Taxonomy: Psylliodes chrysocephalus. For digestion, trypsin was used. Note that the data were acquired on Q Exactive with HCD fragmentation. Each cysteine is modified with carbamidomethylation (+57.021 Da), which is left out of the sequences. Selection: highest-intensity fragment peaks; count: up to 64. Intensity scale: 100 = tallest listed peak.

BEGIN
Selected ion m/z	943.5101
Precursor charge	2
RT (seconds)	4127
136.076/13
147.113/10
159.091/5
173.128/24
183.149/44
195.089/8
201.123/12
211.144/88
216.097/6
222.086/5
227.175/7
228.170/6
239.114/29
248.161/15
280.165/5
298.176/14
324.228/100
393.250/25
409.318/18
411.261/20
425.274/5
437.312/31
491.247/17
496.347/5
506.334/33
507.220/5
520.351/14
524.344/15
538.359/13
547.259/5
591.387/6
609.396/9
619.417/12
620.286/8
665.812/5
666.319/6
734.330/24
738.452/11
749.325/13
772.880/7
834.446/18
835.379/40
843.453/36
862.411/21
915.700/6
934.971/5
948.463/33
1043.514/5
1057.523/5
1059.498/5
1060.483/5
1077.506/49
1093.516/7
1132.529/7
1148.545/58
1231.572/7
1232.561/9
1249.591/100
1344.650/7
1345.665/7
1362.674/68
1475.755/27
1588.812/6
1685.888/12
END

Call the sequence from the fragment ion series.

A neutral mass of 1885.006 Da follows from the precursor at m/z 943.5101 with charge 2+.

Here is the y series, read from the C-terminus and starting from water plus a proton (19.018):
y1 147.113: +128.095 = K
y2 248.161: +101.048 = T
y4 491.247: +243.086 = possibly D + Q, or E + N, or G + W (order not shown)
y5 620.286: +129.039 = E
y6 734.330: +114.044 = N
y7 835.379: +101.049 = T
y8 948.463: +113.084 = L/I
y9 1077.506: +129.043 = E
y10 1148.545: +71.039 = A
y11 1249.591: +101.046 = T
y12 1362.674: +113.083 = L/I
y13 1475.755: +113.081 = L/I
y15 1685.888: +210.133 = possibly L/I + P (order not shown)
From the end of the y ladder to the whole peptide (MH+): 200.12 = possibly L/I + S, or T + V (order not shown)

Reading the b ions from the N-terminus, with a proton (1.007) as the start:
b2 201.123: +200.116 = possibly L/I + S, or T + V (order not shown)
b3 298.176: +97.053 = P
b4 411.261: +113.085 = L/I
b5 524.344: +113.083 = L/I

These steps get as far as {200.116}PLLLTAELTNE{243.086}TK, leaving the gaps open. Each L may be isoleucine.

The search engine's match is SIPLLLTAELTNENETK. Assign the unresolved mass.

200.116 Da is SI, whose residues add up to 200.116.
243.086 Da is NE, whose residues add up to 243.086.
Calculated mass 1885.004 Da; observed 1885.006 Da.

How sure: 99%
Matched peaks: 1249.591 y11; 324.228 internal-IPL; 211.144 internal-IP; 1362.674 y12; 1148.545 y10; 1077.506 y9; 183.149 internal-IP-CO; 835.379 y7; 843.453 y15(2+); 506.334 b5-H2O; 948.463 y8; 437.312 internal-IPLL; 1475.755 y13; 393.250 b4-H2O; 173.128 a2; 734.330 y6; 411.261 b4; 834.446 y15-H2O(2+); 491.247 y4; 524.344 b5; 248.161 y2; 298.176 b3; 538.359 internal-PLLLT; 1685.888 y15; 619.417 b6-H2O; 201.123 b2; 147.113 y1; 1232.561 y11-NH3; 609.396 internal-PLLLTA; 620.286 y5; 227.175 internal-LL; 1231.572 y11-H2O; 216.097 internal-TN; 496.347 a5; 1060.483 y9-NH3; 280.165 b3-H2O; 1059.498 y9-H2O